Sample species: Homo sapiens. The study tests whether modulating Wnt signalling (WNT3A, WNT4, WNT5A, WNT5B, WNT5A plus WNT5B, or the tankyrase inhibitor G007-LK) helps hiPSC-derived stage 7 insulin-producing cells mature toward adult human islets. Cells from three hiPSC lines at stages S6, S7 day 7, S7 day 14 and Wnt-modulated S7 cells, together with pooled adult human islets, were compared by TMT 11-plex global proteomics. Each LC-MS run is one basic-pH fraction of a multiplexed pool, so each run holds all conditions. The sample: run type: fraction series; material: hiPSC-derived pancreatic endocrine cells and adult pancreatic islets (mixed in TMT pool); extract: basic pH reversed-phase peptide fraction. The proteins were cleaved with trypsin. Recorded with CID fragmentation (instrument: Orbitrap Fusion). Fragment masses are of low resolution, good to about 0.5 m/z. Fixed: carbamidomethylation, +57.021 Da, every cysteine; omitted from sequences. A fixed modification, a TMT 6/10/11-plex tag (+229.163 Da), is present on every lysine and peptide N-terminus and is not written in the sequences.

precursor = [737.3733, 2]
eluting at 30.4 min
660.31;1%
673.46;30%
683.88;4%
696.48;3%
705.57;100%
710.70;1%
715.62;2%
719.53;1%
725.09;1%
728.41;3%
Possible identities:
* TM(+15.99)M(+15.99)AQIFSQR	possible
Assignments: 728.41 (prec-H2O²⁺) | 696.48 (b4)